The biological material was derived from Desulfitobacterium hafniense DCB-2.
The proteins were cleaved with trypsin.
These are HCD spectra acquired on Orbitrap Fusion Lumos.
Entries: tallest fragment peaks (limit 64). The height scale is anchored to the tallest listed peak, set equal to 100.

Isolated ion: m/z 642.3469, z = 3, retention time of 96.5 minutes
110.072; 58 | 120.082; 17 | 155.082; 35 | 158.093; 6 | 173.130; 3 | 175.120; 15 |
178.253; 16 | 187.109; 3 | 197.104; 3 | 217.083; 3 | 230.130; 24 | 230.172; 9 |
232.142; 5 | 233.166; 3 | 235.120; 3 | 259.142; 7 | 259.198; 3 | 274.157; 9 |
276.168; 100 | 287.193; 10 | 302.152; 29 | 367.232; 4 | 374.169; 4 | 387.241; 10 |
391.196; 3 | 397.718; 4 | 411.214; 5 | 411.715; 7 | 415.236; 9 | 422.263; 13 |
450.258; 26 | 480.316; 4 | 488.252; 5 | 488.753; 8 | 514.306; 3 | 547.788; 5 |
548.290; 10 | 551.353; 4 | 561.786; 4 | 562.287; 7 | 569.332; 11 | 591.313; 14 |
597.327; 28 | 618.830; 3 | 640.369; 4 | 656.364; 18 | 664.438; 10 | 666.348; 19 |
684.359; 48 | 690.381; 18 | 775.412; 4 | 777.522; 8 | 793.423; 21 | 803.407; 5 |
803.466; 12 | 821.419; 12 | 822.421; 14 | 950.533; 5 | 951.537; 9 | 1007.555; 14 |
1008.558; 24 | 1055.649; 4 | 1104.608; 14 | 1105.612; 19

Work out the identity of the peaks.
175.120 y1; 276.168 y2; 391.196 y3; 591.313 y5; 690.381 y6; 803.466 y7; 950.533 y8; 1007.555 y9; 1104.608 y10; 287.193 b1; 450.258 b2; 597.327 b3; 684.359 b4; 821.419 b5; 411.214 b5^2+; 488.252 b7^2+; 561.786 b8^2+; 158.093 y1-17; 259.142 y2-17; 374.169 y3-17; 666.348 b4-18; 803.407 b5-18; 259.198 a1; 422.263 a2; 569.332 a3; 656.364 a4; 793.423 a5; 155.082 internal-PG; 187.109 internal-VS; 217.083 internal-DT; 235.120 internal-HP; 302.152 internal-PGF; 415.236 internal-PGFL; 514.306 internal-PGFLV; 110.072 imm H; 120.082 imm F; 230.172 whole tag

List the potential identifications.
{"[TMT6plex]-GYFSHPGFLVSIDTR": "firm, 99%"}

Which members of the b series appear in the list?
b1, b2, b3, b4, b5, b7 and b8.